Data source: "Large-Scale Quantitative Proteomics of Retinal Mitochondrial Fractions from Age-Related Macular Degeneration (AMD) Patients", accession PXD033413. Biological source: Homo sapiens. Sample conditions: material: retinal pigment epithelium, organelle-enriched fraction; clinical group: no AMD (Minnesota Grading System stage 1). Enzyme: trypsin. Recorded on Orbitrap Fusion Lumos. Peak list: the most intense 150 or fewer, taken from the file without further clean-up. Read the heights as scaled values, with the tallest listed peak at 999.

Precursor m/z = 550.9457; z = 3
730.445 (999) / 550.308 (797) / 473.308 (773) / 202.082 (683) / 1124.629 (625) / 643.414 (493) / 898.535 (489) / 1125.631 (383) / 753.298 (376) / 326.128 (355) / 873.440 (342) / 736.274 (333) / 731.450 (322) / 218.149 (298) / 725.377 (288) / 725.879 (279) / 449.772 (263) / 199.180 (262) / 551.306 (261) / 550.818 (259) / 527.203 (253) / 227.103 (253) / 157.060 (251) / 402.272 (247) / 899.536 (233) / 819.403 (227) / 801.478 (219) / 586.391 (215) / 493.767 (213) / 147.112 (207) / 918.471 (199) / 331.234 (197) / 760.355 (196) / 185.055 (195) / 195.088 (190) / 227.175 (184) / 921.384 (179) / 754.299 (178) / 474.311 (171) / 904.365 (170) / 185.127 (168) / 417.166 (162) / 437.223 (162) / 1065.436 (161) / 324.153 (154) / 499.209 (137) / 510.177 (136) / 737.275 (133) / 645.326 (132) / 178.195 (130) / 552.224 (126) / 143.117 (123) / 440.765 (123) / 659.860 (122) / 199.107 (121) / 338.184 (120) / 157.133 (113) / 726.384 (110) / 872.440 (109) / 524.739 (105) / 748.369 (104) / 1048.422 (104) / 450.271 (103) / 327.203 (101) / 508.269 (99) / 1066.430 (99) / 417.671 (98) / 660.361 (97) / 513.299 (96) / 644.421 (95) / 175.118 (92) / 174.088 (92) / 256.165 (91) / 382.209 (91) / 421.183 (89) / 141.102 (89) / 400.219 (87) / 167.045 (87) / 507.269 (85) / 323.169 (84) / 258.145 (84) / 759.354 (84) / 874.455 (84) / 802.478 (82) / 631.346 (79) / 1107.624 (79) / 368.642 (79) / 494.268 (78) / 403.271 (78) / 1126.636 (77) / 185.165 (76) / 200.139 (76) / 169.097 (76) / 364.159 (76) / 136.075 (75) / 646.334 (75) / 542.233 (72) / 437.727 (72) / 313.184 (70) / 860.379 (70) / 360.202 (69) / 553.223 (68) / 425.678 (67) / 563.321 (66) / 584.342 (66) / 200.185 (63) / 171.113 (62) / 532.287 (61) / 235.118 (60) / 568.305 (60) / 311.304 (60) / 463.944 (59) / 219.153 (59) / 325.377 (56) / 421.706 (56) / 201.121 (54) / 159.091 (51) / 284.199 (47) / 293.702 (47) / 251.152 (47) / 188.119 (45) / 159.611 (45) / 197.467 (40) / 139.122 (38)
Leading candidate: SNMGHPEPASGLAALAK
ID confidence: very strong, 99%
PTMs: none | Precursor mass error: -2.6 ppm | Bond coverage: 14 of 16 | Source protein: Fatty acid synthase (FASN, P49327) | Protein positions: 327-343 | Measured neutral mass: 1649.815 Da
Annotated peaks: 147.11 (y1); 218.15 (y2); 331.23 (y3); 402.27 (y4); 473.31 (y5); 586.39 (y6); 293.70 (y6^2); 643.41 (y7); 730.45 (y8); 801.48 (y9); 898.54 (y10); 449.77 (y10^2); 1124.63 (y12); 631.35 (y13^2); 659.86 (y14^2); 725.38 (y15^2); 202.08 (b2); 527.20 (b5); 753.30 (b7); 425.68 (b8^2); 921.38 (b9); 1065.44 (b11); 200.14 (y2-H2O); 201.12 (y2-NH3); 440.77 (y10-H2O^2); 185.06 (b2-NH3); 510.18 (b5-NH3); 736.27 (b7-NH3); 368.64 (b7-NH3^2); 417.17 (b8-NH3^2); 904.37 (b9-NH3); 1048.42 (b11-NH3); 174.09 (a2); 499.21 (a5); 141.10 (int(PA-CO)); 143.12 (int(GL-CO)); 157.13 (int(LA-CO)); 169.10 (int(PA)); 171.11 (int(GL)); 185.13 (int(LA)); 195.09 (int(GH)); 199.11 (int(PE-CO)); 227.10 (int(PE)); 235.12 (int(HP)); 256.17 (int(LAA)); 258.15 (int(SGL)); 313.18 (int(GLAA)); 324.15 (int(PEP)); 326.13 (int(MGH)); 327.20 (int(AALA)); 364.16 (int(HPE)); 421.18 (int(GHPE)); 219.15 (y2+i); 417.67 (b8-NH3^2+i); 450.27 (y10^2+i); 474.31 (y5+i); 644.42 (y7+i); 660.36 (y14^2+i); 725.88 (y15^2+i); 726.38 (y15^2+2i); 731.45 (y8+i); 737.28 (b7-NH3+i); 754.30 (b7+i); 802.48 (y9+i); 899.54 (y10+i); 1066.43 (b11+i); 1125.63 (y12+i); 1126.64 (y12+2i)
Another precursor seems to contribute: ILLDHFANR/2 at m/z 549.81, with 175.12 (y1); 227.18 (b2); 360.20 (y3); 507.27 (y4); 759.35 (y6); 872.44 (y7)